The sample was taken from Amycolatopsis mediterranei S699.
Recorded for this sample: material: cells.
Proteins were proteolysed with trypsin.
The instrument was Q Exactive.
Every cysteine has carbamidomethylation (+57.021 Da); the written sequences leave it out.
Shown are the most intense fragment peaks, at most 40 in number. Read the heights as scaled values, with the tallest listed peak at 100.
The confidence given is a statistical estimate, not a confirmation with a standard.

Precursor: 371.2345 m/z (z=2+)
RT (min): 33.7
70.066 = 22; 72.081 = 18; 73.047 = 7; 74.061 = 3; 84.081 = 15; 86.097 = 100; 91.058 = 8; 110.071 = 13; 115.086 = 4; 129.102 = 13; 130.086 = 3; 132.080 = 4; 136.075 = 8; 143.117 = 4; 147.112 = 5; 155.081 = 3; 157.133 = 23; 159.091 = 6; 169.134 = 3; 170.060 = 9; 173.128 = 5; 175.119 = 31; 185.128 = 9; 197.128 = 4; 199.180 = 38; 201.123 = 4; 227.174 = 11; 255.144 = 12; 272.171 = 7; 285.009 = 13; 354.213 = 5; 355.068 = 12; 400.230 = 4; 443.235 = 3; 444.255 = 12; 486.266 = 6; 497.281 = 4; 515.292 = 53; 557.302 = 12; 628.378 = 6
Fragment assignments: imm. L/I at 86.097, y5 at 515.292, a2 at 199.180, y1 at 175.119, internal LA-CO at 157.133, imm. P at 70.066, y4 at 444.255, y2-NH3 at 255.144, b2 at 227.174, internal LA at 185.128, y2 at 272.171, y6 at 628.378, y5-H2O at 497.281, imm. T at 74.061
Best match: LLATAPR
Posterior probability: 0.99
Elemental formula: C33H60N10O9
Theoretical neutral mass: 740.4545 Da
Mass error: -0.0 ppm
Backbone bonds with an ion: 5 of 6
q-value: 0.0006
Source protein: hydroxyacid-oxoacid transhydrogenase (RAM_01725, A0A9R0NQL7)
Organism: Amycolatopsis mediterranei
Measured neutral mass: 740.454 Da
Order taken from the database: T4-A5